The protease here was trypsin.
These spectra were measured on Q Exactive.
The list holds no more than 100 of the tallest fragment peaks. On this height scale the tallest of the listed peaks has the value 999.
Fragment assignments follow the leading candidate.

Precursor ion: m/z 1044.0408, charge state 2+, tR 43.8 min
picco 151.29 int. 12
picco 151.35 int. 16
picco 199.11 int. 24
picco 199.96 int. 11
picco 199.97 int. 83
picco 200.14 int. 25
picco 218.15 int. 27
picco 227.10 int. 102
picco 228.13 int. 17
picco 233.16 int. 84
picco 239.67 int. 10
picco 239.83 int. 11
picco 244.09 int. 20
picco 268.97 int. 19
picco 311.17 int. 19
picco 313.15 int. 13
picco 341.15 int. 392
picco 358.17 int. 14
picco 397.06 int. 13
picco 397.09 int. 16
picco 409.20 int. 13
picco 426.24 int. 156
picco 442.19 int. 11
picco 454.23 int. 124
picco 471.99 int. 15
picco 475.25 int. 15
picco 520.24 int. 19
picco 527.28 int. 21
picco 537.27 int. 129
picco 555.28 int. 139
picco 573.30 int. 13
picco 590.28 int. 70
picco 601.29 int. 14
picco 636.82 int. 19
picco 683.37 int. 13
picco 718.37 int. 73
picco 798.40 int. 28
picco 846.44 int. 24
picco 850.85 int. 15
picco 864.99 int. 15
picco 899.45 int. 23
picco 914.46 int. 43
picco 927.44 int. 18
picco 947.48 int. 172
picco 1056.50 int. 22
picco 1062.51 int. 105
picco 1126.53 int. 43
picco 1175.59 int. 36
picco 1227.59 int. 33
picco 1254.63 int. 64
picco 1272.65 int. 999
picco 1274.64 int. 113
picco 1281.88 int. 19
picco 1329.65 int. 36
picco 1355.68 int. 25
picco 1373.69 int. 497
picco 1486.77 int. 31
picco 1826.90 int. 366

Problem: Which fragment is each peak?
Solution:
m/z 218.15: y2
m/z 475.25: y4
m/z 590.28: y5
m/z 718.37: y6
m/z 846.44: y7
m/z 947.48: y8
m/z 1062.51: y9
m/z 1175.59: y10
m/z 1272.65: y11
m/z 636.82: y11(2+)
m/z 1373.69: y12
m/z 1486.77: y13
m/z 1826.90: y16
m/z 601.29: b5
m/z 200.14: y2-H2O
m/z 1254.63: y11-H2O
m/z 1355.68: y12-H2O
m/z 798.40: b7-NH3
m/z 233.16: a2
m/z 573.30: a5
m/z 199.11: internal TP
m/z 227.10: internal PE
m/z 228.13: internal NI
m/z 244.09: internal EN
m/z 341.15: internal PEN
m/z 426.24: internal NITP
m/z 454.23: internal IPEN
m/z 555.28: internal PENIT
m/z 683.37: internal PIDTQK

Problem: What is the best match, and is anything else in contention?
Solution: FIPENITPIDTQKDEQAK
Confidence: 0.99

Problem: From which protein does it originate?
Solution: Uncharacterized protein (TPHV1_360002, A0A0B7GUX9, Treponema phagedenis), residues 30 to 47.

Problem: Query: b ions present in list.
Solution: b5.